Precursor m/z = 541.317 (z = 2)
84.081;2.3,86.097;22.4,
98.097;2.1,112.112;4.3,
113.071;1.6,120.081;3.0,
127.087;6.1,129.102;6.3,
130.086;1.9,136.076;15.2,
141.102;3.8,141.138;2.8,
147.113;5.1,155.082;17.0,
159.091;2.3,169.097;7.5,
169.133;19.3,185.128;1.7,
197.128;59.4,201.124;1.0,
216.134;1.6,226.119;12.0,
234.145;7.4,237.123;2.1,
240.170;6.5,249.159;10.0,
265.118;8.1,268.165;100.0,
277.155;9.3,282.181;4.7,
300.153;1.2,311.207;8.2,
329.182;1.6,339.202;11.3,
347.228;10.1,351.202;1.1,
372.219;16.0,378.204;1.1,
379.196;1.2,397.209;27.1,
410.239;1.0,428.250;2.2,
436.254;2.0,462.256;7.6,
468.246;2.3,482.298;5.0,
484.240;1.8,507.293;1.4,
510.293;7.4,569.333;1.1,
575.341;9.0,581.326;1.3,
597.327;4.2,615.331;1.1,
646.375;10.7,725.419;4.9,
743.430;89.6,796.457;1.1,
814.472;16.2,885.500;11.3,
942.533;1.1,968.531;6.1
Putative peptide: [Delta:H(2)C(2)]-LGAAPALDLSK [0.90]
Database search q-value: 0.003
Taxon: Sordaria macrospora
Matched peaks:
y1: 147.113
y2: 234.145
y3: 347.228
y4: 462.256
y5: 575.341
y6: 646.375
y7: 743.430
y7²⁺: 372.219
y8: 814.472
y9: 885.500
y10: 942.533
b2: 197.128
b3: 268.165
b4: 339.202
b5: 436.254
b6: 507.293
y1-H2O: 129.102
y1-NH3: 130.086
y2-H2O: 216.134
y7-H2O: 725.419
y8-H2O: 796.457
a1: 112.112
a2: 169.133
a3: 240.170
a4: 311.207
internal-AP-CO: 141.102
internal-AP: 169.097
internal-AL: 185.128
internal-LS: 201.124
internal-PAL: 282.181
internal-ALD: 300.153
internal-PALD: 397.209
internal-PALDL: 510.293
internal-PALDLS: 597.327
imm K-NH3: 84.081
imm L/I: 86.097

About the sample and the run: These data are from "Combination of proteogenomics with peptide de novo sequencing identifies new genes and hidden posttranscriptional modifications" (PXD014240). Biological source: Sordaria macrospora. Recorded for this sample: strain: R19027 (wild type); genotype: wild type; genome: PRJNA391581; material: mycelium; time: 7 days; medium: BMM liquid medium; method: trypsin digestion, pH 8. The digesting enzyme was trypsin.